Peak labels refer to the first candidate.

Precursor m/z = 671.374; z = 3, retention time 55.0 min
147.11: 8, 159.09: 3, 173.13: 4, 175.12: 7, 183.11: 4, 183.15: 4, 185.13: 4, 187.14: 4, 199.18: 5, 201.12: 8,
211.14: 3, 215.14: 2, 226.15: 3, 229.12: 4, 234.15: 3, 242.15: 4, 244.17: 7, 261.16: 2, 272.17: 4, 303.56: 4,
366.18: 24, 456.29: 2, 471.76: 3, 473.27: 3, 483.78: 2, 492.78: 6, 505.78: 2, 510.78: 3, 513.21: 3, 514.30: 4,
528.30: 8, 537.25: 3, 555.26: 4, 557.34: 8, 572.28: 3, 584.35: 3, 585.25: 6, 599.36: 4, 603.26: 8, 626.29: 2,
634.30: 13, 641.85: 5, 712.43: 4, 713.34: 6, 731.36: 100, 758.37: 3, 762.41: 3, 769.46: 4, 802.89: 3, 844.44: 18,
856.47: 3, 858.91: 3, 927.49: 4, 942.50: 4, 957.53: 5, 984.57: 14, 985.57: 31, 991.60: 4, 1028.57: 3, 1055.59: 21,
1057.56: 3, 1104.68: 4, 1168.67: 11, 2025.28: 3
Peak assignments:
| m/z | ion |
|---|---|
| 147.11 | y1 |
| 183.15 | int. PL-CO |
| 185.13 | int. AL |
| 211.14 | int. PL |
| 226.15 | b2 |
| 366.18 | y7++ |
| 483.78 | b9-H2O++ |
| 492.78 | b9++ |
| 505.78 | y10-H2O++ |
| 528.30 | b10++ |
| 537.25 | y5 |
| 584.35 | int. PLM[Oxidation]LI |
| 585.25 | int. PPTSSD |
| 599.36 | b5 |
| 634.30 | y6 |
| 641.85 | y13-H2O++ |
| 712.43 | b6 |
| 713.34 | y7-H2O |
| 731.36 | y7 |
| 769.46 | b7 |
| 844.44 | y8 |
| 942.50 | y18++ |
| 957.53 | y9 |
| 984.57 | b9 |
| 1028.57 | y10 |
| 1055.59 | b10 |
| 1104.68 | b11-CH4SO |
| 1168.67 | b11 |
Match: KPLM[Oxidation]LIGSQALLPPTSSDK (prob. 99%)
Chemical formula: C89H154N22O28S
Monoisotopic mass: 2011.1024 Da
Intensity explained: 63%
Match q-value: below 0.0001
Protein: 2-hydroxyacyl-CoA lyase 2 (ILVBL, A6QQT9)
Residues: 285-303
Order not fixed by the main ion series: L3-L5, S8-Q9, T15-D18

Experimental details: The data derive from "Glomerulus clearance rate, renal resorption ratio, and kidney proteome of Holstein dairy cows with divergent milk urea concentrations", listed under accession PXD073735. Sample organism: Bos taurus. Sample details: strain: German Holstein; material: kidney cortex and medulla; medium: total mixed ration, 15% crude protein. Proteins were digested with trypsin. The instrument was Q Exactive HF.